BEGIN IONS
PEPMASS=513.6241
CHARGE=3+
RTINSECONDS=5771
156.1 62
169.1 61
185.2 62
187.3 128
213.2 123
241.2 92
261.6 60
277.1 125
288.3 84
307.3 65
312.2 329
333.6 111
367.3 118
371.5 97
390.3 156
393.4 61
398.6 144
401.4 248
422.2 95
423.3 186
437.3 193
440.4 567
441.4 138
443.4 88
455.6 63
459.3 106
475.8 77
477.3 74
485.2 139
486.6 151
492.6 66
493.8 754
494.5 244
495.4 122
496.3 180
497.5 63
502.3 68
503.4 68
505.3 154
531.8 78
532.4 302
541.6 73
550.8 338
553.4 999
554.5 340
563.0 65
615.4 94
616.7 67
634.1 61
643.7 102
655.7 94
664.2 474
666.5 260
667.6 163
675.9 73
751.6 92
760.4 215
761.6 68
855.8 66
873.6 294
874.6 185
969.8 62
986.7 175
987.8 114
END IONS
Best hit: IVTYPGELLLQGVH
Est. probability: 99%
Modified residues: none | Molecular formula: C72H115N17O20 | Mass error: +0.0 ppm | Explained intensity: 62% | Cleavages seen: 8 of 13 | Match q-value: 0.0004 | Protein: Costars family protein ABRACL (ABRACL, Q9P1F3) | Location: 58-71 | Protein's organism: Homo sapiens | Specificity: one end was not made by the enzyme | Order taken from the database: I1-V2, T3-Y4, P5-E7, G12-V13
Interpreted peaks: 156.1 y1, 312.2 y3, 440.4 y4, 553.4 y5, 666.5 y6, 390.3 y7²⁺, 531.8 y10²⁺, 664.2 y12²⁺, 213.2 b2, 477.3 b4, 760.4 b7, 873.6 b8, 437.3 b8²⁺, 986.7 b9, 493.8 b9²⁺, 550.8 b10²⁺, 422.2 y4-H2O, 423.3 y4-NH3, 459.3 b4-H2O, 541.6 b10-H2O²⁺, 634.1 b12-H2O²⁺, 185.2 a2, 441.4 y4+i, 554.5 y5+i, 761.6 b7+i, 874.6 b8+i, 987.8 b9+i

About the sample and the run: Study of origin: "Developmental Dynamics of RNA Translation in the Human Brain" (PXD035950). In terms of species, the sample is from Homo sapiens. Sample details: material: neurons. Proteins were proteolysed with trypsin. Fragmentation: CID; instrument: LTQ Orbitrap Velos. Fragments were measured at unit resolution, so match them within 0.5 m/z.